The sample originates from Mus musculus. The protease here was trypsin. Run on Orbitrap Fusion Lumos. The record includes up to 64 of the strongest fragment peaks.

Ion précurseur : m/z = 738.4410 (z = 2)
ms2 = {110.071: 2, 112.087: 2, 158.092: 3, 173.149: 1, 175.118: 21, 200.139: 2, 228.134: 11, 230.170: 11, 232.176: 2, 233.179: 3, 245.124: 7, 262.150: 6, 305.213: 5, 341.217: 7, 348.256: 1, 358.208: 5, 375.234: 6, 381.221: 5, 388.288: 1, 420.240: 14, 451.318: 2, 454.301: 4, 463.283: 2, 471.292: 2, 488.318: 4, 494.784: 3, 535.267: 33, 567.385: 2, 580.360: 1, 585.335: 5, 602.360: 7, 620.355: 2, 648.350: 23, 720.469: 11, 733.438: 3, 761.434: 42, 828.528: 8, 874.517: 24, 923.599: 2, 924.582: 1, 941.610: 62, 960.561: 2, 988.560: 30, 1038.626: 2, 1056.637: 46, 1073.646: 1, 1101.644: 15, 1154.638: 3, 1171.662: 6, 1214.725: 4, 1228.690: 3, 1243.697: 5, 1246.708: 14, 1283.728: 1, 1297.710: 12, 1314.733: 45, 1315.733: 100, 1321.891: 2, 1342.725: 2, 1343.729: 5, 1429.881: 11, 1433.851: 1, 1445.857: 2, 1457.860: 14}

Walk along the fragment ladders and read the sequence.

Taking the precursor at m/z 738.4410 with its charge of 2+, we get a neutral mass of 1474.867 Da.

y series (read from the C-terminus; start 19.018, water plus a proton):
y1 175.118: +156.100 = R
y2 262.150: +87.032 = S
y3 375.234: +113.084 = L/I
y4 488.318: +113.084 = L/I
y5 602.360: +114.042 = N
y7 828.528: +226.168 = a gap consistent with L/I + L/I
y8 941.610: +113.082 = L/I
y9 1056.637: +115.027 = D
End of the y ladder to MH+: 419.24 = D with the terminal +304.21

The b-ion series, read from the N-terminus, with a start of 1.007 (one proton):
b1 420.240: +419.233 = D with the terminal +304.21
b2 535.267: +115.027 = D
b3 648.350: +113.083 = L/I
b4 761.434: +113.084 = L/I
b5 874.517: +113.083 = L/I
b6 988.560: +114.043 = N
b7 1101.644: +113.084 = L/I
b8 1214.725: +113.081 = L/I
From the end of the b ladder to the whole peptide (MH+, less water): 243.14 = a mass that would fit R + S

Match = (+304.21)-DDLILNIISR, mass (calc.) = 1474.868 Da. The masses do not tell L from I, so that choice is not read from the ladders.

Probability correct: 99%
Peaks accounted for: immonium R-NH3 112.087, y(1)-NH3 158.092, y(1) 175.118, internal-LN-CO 200.139, internal-LN 228.134, y(2)-NH3 245.124, y(2) 262.150, cleaved tag 305.213, internal-ILN 341.217, y(3)-NH3 358.208, y(3) 375.234, b(1) 420.240, internal-LILN 454.301, y(4)-NH3 471.292, y(4) 488.318, b(2) 535.267, y(5)-NH3 585.335, y(5) 602.360, a(3) 620.355, b(3) 648.350, a(4) 733.438, b(4) 761.434, y(7) 828.528, b(5) 874.517, y(8)-H2O 923.599, y(8)-NH3 924.582, y(8) 941.610, a(6) 960.561, b(6) 988.560, y(9)-H2O 1038.626, y(9) 1056.637, a(7) 1073.646, b(7) 1101.644, b(8) 1214.725